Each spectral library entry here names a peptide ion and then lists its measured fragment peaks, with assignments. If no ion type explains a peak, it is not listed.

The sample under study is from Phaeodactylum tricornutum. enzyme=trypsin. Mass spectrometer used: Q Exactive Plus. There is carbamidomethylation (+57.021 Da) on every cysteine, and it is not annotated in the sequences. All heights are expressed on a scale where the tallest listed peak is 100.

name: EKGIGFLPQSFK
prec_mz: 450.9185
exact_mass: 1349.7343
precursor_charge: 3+
Mz: [101.071, 102.055, 120.081, 129.102, 130.086, 147.112, 240.134, 258.143, 294.181, 303.665, 313.150, 375.202, 381.214, 492.244, 509.267, 588.316, 606.323, 614.329, 632.338]
h: [8, 15, 100, 53, 31, 41, 14, 9, 7, 24, 14, 6, 25, 11, 7, 7, 68, 14, 6]
assignment: ["Imm-Q", "a1", "Imm-F", "y1-H2O", "y1-NH3", "y1", "b2-H2O", "b2", "y2", "y5++", "int. PQS", "int. GIGF", "y3", "y4-NH3", "y4", "y5-H2O", "y5", "b6-H2O", "b6"]
Match confidence: 99%

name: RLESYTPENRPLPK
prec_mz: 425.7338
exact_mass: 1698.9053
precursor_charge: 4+
Mz: [129.102, 130.086, 136.075, 147.112, 199.107, 226.154, 227.102, 242.197, 244.165, 270.191, 317.518, 362.726, 371.238, 375.691, 399.234, 458.270, 467.263, 468.253, 475.773, 481.288, 486.266, 497.244, 526.298, 621.334, 631.317, 649.328, 707.381, 724.446, 853.487, 950.539]
h: [43, 14, 100, 20, 14, 17, 9, 7, 47, 16, 8, 6, 8, 6, 27, 18, 6, 30, 54, 5, 57, 9, 7, 43, 6, 45, 32, 17, 18, 6]
assignment: ["y1-H2O", "y1-NH3", "Imm-Y", "y1", "int. TP", "y2-H2O", "int. PE", "a2", "y2", "b2", "y8+++", "y6++", "a3", "b6++", "b3", "a4", "y8-NH3++", "b4-H2O", "y8++", "int. NRPL", "b4", "int. PENR", "y9++", "a5", "b5-H2O", "b5", "int. PENRPL", "y6", "y7", "y8"]
Match confidence: 99%

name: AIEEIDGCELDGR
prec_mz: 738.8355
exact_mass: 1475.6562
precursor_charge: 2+
Mz: [102.055, 157.133, 175.118, 185.128, 201.122, 215.138, 225.123, 229.116, 231.096, 232.139, 241.081, 243.133, 259.091, 314.169, 347.099, 347.165, 354.166, 372.176, 415.217, 443.212, 460.249, 589.292, 749.322, 806.342, 903.354, 904.337, 921.367, 1034.453, 1145.481, 1163.496, 1274.522, 1292.538]
h: [9, 100, 15, 65, 3, 8, 3, 6, 9, 65, 12, 8, 33, 23, 3, 14, 6, 9, 5, 22, 11, 13, 9, 71, 4, 4, 77, 36, 5, 23, 8, 27]
assignment: ["Imm-E", "a2", "y1", "b2", "int. ID-CO", "int. IE-CO", "int. IE-H2O", "int. ID", "int. EE-CO", "y2", "int. EE-H2O", "int. IE", "int. EE", "b3", "int. GCE", "y3", "int. IEE-H2O", "int. IEE", "a4", "b4", "y4", "y5", "y6", "y7", "y8-H2O", "y8-NH3", "y8", "y9", "y10-H2O", "y10", "y11-H2O", "y11"]
Match confidence: 99%